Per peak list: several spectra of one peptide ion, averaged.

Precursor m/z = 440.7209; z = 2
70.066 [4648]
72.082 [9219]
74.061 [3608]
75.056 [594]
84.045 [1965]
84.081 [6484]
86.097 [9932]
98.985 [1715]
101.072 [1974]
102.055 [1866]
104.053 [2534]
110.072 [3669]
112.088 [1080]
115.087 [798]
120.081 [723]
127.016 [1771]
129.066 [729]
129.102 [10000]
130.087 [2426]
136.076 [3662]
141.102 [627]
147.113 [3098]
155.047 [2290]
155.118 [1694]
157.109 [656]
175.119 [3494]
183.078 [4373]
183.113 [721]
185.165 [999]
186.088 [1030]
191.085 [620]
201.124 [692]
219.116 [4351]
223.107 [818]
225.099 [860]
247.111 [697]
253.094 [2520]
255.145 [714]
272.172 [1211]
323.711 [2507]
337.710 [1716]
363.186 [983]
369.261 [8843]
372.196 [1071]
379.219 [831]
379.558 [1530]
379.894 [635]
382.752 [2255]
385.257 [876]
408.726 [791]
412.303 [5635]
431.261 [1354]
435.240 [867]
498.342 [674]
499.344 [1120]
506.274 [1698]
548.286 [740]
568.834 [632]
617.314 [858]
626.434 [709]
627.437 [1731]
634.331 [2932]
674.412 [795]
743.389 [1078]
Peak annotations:
ion	m/z
P immonium	70.066
V immonium	72.082
Q-NH3 immonium	84.045
Q immonium	101.072
M immonium	104.053
R-NH3 immonium	112.088
Y immonium	136.076
y1-H2O	157.109
y1	175.119
b2-CH4SO	183.113
a2	219.116
b2	247.111
y2-NH3	255.145
y2	272.172
precursor-CH4SO++	408.726
y3	435.240
y4	506.274
y5	634.331
Peptide call: M(ox)VQAYPR [99%]
Mods: oxidation on M1
Molecular formula: C38H61N11O11S
Theoretical neutral mass: 879.4273 Da
Matched intensity: 30%
Source protein: tRNA/tmRNA (uracil-C(5))-methyltransferase (trmA, P23003)
Position in protein: 312-318
Organism: Escherichia coli

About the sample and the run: Species of origin: Escherichia coli. The fragmentation method was HCD.